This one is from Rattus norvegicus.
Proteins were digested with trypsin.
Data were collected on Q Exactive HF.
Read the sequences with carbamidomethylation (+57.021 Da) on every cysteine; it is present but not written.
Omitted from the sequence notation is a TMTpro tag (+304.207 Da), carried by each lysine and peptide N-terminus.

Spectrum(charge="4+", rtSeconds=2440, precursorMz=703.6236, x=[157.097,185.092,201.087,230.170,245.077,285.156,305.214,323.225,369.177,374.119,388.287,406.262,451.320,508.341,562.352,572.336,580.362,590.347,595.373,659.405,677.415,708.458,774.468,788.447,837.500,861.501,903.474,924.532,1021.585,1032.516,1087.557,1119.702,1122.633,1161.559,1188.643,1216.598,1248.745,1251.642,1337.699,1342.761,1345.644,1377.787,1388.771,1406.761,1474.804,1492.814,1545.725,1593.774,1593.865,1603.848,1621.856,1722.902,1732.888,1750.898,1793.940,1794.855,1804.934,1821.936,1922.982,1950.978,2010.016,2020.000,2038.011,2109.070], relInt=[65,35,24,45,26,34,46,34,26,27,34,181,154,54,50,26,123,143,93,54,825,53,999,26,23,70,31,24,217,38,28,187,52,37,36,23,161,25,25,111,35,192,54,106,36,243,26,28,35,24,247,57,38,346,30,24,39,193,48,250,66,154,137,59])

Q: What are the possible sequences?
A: TPSPKEEDEEAESPPEK
How sure: high

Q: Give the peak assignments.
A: 157.097 (int(PS-CO)); 185.092 (int(PS)); 201.087 (int(EA)); 245.077 (int(ED)); 305.214 (tag ion); 374.119 (int(EED)); 406.262 (b1); 451.320 (y1); 562.352 (a3); 572.336 (b3-H2O); 580.362 (y2); 590.347 (b3); 659.405 (y3-H2O); 677.415 (y3); 774.468 (y4); 788.447 (int(PKEE)); 861.501 (y5); 903.474 (int(PKEED)); 1032.516 (int(PKEEDE)); 1119.702 (b5); 1248.745 (b6); 1377.787 (b7); 1474.804 (b8-H2O); 1492.814 (b8); 1545.725 (y11-H2O); 1593.865 (a9); 1603.848 (b9-H2O); 1621.856 (b9); 1722.902 (a10); 1732.888 (b10-H2O); 1750.898 (b10); 1793.940 (a11); 1821.936 (b11); 1922.982 (a12); 1950.978 (b12); 2010.016 (a13); 2020.000 (b13-H2O); 2038.011 (b13)

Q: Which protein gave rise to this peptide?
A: Nuclear ubiquitous casein and cyclin-dependent kinase substrate 1 (Nucks1, Q9EPJ0), residues 202 to 218 (shared; other genes: 1).

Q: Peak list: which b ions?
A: b1, b3, b5, b6, b7, b8, b9, b10, b11, b12 and b13.